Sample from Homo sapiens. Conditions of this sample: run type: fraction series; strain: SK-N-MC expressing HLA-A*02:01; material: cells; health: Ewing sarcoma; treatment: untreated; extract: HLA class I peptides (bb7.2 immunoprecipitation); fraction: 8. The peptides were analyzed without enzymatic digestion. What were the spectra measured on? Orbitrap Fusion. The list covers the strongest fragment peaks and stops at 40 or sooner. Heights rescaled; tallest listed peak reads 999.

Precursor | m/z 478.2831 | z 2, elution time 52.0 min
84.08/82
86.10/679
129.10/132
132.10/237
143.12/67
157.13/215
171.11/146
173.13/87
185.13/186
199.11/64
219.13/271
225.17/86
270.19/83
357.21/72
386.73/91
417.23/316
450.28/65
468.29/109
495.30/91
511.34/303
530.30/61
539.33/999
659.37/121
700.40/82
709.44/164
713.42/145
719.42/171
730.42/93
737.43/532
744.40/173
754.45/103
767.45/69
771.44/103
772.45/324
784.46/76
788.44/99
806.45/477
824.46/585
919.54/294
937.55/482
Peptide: RLPTAPTSL (confident, 99%)
Chemical formula: C42H74N12O13; Calculated mass: 954.5498 Da; Mass error: +1.9 ppm; Measured neutral mass: 954.552 Da
Assigned peaks:
84.08/82 none
86.10/679 L/I immonium
129.10/132 none
132.10/237 y1
143.12/67 none
157.13/215 none
171.11/146 int PT-CO
173.13/87 none
185.13/186 none
199.11/64 int PT
219.13/271 y2
225.17/86 none
270.19/83 b2
357.21/72 none
386.73/91 none
417.23/316 y4
450.28/65 b4-H2O
468.29/109 b4
495.30/91 none
511.34/303 a5
530.30/61 none
539.33/999 b5
659.37/121 none
700.40/82 none
709.44/164 a7
713.42/145 none
719.42/171 b7-H2O
730.42/93 none
737.43/532 b7
744.40/173 none
754.45/103 none
767.45/69 none
771.44/103 none
772.45/324 none
784.46/76 none
788.44/99 none
806.45/477 b8-H2O
824.46/585 b8
919.54/294 none
937.55/482 none